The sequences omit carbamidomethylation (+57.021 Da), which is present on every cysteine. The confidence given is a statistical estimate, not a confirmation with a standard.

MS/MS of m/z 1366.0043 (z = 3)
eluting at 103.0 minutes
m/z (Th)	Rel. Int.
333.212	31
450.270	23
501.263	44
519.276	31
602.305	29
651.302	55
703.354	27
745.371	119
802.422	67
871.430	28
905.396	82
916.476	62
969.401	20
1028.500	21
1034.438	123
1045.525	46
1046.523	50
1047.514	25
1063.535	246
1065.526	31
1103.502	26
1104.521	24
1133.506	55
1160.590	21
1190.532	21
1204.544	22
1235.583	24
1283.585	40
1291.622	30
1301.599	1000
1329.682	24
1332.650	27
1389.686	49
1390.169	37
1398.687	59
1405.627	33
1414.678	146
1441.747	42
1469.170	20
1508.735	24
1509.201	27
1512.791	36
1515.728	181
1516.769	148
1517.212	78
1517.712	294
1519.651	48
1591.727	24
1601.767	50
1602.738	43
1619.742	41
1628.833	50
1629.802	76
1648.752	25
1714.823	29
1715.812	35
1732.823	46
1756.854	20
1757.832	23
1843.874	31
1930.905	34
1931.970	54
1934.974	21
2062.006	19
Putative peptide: SGKDITTVNFPPALASGGGYTMSSQLTLPAVECPEGESVK
Conf.: very strong, 99%
Molecular formula: C177H283N45O62S2
Precursor error: +2.3 ppm
Bond coverage: 24 of 39
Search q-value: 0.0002
Measured neutral mass: 4094.991 Da
Residues the ladder does not order: S1-I5, P12-L14, S16-T21, P34-E35, G36-E37, S38-K40
Labelled peaks:
- y3, 333.212
- y5, 519.276
- y7, 745.371
- y8, 905.396
- y9, 1034.438
- y10, 1133.506
- y11, 1204.544
- y12, 1301.599
- y12++, 651.302
- y13, 1414.678
- y14, 1515.728
- y15, 1628.833
- y16, 1756.854
- y17, 1843.874
- y18, 1930.905
- y19, 2062.006
- y30++, 1517.212
- b5, 501.263
- b6, 602.305
- b7, 703.354
- b8, 802.422
- b9, 916.476
- b10, 1063.535
- b11, 1160.590
- b14, 1441.747
- b15, 1512.791
- y12-H2O, 1283.585
- y30-NH3++, 1508.735
- b10-H2O, 1045.525
- b10-NH3, 1046.523
- b27-H2O++, 1332.650
- b28-NH3++, 1389.686
- b34-H2O++, 1715.812
- PPALA internal, 450.270

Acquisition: Recorded for this sample: strain: C57BL/6J; material: feces; treatment: 20% casein protein diet. Digestion was done with trypsin. MS instrument: Q Exactive HF | fragmentation: HCD.